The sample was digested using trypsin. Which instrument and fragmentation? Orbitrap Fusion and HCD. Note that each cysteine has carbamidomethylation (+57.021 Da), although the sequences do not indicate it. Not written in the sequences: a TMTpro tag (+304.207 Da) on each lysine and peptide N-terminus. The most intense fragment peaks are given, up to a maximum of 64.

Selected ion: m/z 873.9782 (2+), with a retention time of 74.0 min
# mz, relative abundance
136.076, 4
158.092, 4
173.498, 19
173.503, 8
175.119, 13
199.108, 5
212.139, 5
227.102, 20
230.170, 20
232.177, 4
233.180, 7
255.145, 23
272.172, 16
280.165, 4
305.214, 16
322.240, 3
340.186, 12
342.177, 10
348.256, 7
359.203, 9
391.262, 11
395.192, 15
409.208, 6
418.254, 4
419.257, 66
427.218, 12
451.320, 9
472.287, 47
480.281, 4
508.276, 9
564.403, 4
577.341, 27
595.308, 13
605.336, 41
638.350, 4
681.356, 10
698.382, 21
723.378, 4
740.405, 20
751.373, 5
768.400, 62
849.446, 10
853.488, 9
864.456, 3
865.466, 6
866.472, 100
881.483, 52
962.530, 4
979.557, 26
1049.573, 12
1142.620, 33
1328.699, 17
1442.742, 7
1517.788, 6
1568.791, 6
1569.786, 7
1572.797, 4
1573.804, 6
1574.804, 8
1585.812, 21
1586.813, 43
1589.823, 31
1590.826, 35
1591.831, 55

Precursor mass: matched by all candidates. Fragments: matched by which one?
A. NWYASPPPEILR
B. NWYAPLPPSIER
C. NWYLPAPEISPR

Answer: C

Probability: 99%
Matched peaks: 175.12 [y1 +R], 272.17 [y2 +P], 359.20 [y3 +S], 472.29 [y4 +I], 698.38 [y6 +PE], 866.47 [y8 +PA], 979.56 [y9 +L], 1142.62 [y10 +Y], 1328.70 [y11 +W], 419.26 [b1 +N], 605.34 [b2 +W], 768.40 [b3 +Y], 881.48 [b4 +L], 1049.57 [b6 +PA], 158.09 [y1-NH3], 255.15 [y2-NH3], 342.18 [y3-NH3], 681.36 [y6-NH3], 849.45 [y8-NH3], 962.53 [y9-NH3], 751.37 [b3-NH3], 864.46 [b4-NH3], 391.26 [a1], 577.34 [a2], 740.41 [a3], 853.49 [a4], 865.47 [p-NH3++], 199.11 [internal PE-CO], 227.10 [internal PE], 340.19 [internal PEI], 395.19 [internal PAPE], 427.22 [internal PEIS], 508.28 [internal PAPEI], 595.31 [internal PAPEIS], 136.08 [imm. Y], 305.21 [intact tag]